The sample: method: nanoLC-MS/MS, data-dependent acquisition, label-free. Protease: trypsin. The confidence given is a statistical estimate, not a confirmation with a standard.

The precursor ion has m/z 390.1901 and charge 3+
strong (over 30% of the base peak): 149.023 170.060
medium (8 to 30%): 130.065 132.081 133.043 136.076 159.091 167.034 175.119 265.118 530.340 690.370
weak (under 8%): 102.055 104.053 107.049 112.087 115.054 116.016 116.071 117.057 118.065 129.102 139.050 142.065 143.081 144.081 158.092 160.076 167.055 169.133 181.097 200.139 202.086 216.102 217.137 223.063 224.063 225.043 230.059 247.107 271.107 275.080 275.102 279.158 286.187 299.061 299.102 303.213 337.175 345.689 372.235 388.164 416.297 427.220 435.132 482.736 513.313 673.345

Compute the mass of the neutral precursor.
1167.548 Da, i.e. (m/z − 1.00728) × 3.

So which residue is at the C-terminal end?
Arginine (R).

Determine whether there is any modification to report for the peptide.
Yes, the following: carbamidomethylation on C4.

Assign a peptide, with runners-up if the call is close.
WEYC[+57.0215]NLKR (confident)

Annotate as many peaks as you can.
mz,ion
102.06,immonium E
112.09,immonium R-NH3
133.04,immonium C(cam)
136.08,immonium Y
158.09,y1-NH3
159.09,immonium W
175.12,y1
200.14,y3-NH3^2
286.19,y2-NH3
303.21,y2
337.18,y5-NH3^2
345.69,y5^2
388.16,internal C[+57.0215]NL
416.30,y3
427.22,y6^2
482.74,y7-H2O^2
513.31,y4-NH3
530.34,y4
673.35,y5-NH3
690.37,y5

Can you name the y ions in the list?
y1, y2, y3, y4, y5 and y6.

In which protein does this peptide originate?
Plasminogen (Plg, Q01177), residues 446 to 453.

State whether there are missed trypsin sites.
1 missed: after K7.

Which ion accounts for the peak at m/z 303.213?
The peak at m/z 303.213 belongs to y2, i.e. the last 2 residues (KR), charge 1+.